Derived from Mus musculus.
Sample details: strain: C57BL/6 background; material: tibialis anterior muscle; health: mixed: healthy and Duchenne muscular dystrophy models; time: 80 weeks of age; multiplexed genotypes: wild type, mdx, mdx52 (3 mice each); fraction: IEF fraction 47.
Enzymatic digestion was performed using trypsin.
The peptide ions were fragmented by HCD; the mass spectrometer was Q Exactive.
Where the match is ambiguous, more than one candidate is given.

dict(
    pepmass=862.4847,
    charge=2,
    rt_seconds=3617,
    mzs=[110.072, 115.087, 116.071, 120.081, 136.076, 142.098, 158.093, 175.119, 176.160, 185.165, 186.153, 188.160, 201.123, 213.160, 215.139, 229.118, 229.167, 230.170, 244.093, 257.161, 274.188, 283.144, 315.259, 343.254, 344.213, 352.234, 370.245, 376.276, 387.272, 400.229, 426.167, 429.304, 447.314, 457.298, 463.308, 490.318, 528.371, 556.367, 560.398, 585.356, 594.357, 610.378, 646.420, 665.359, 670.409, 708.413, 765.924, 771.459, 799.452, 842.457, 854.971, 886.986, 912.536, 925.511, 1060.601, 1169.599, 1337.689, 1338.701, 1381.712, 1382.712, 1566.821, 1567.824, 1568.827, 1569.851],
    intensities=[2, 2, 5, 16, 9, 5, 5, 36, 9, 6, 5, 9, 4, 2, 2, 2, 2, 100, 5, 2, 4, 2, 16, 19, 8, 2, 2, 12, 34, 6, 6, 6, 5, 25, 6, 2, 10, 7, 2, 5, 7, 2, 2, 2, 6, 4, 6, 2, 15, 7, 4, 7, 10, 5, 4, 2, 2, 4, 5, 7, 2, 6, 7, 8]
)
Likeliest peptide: [+229.1629]-INVNEIFYDLVR [very strong]
Chemical formula: C77[13C]4H127N18[15N]O22
Mass error: +2.4 ppm
Intensity explained: 69%
Backbone bonds with an ion: 10 of 11
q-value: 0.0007
Observed mass: 1722.955 Da
Residues the ladder does not order: Y8-D9
Peak assignments: 120.081 -> Imm-F; 136.076 -> Imm-Y; 158.093 -> y1-NH3; 175.119 -> y1; 185.165 -> LV-CO internal; 201.123 -> DL-CO internal; 213.160 -> LV internal; 229.118 -> DL internal; 230.170 -> cleaved tag; 244.093 -> NE internal; 257.161 -> y2-NH3; 274.188 -> y2; 315.259 -> a1; 343.254 -> b1; 370.245 -> y3-NH3; 387.272 -> y3; 426.167 -> FYD internal; 429.304 -> a2; 457.298 -> b2; 528.371 -> a3; 556.367 -> b3; 665.359 -> y5; 670.409 -> b4; 771.459 -> a5; 799.452 -> b5; 912.536 -> b6; 925.511 -> y7; 1337.689 -> b9; 1381.712 -> y11; 1382.712 -> y11 iso1